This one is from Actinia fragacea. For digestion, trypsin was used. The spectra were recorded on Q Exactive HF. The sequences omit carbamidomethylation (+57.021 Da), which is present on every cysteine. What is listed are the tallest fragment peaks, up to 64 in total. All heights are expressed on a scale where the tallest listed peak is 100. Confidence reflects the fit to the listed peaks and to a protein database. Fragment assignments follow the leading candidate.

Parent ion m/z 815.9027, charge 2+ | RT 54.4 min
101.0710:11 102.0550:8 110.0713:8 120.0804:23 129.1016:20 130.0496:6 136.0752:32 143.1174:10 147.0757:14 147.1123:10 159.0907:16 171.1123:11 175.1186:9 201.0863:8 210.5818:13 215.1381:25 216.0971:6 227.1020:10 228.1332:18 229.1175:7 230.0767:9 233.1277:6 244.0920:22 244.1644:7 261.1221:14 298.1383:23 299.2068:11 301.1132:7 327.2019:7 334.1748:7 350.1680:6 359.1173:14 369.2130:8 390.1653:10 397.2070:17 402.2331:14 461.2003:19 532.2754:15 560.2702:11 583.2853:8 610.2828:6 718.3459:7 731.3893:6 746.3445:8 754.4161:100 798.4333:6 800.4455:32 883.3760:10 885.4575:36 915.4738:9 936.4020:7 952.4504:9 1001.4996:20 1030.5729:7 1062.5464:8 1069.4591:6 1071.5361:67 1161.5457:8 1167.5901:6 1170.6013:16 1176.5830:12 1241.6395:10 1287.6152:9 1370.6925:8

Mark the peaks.
y1 = 175.1186, y7 = 754.4161, y8 = 885.4575, y9 = 1071.5361, y10 = 1170.6013, y11 = 1241.6395, y12 = 1370.6925, b2 = 261.1221, b3 = 390.1653, b4 = 461.2003, b5 = 560.2702, b6 = 746.3445, a2 = 233.1277, a5 = 532.2754, internal PEA = 298.1383, internal PEAV = 397.2070, internal PEAVW = 583.2853, immonium Q = 101.0710, immonium E = 102.0550, immonium Y = 136.0752, immonium W = 159.0907

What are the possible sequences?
{"YPEAVWMPPTGVQR": 0.99}

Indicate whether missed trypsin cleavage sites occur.
None.

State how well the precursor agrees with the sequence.
Against the calculated m/z of 815.9060, the error is -4.0 ppm.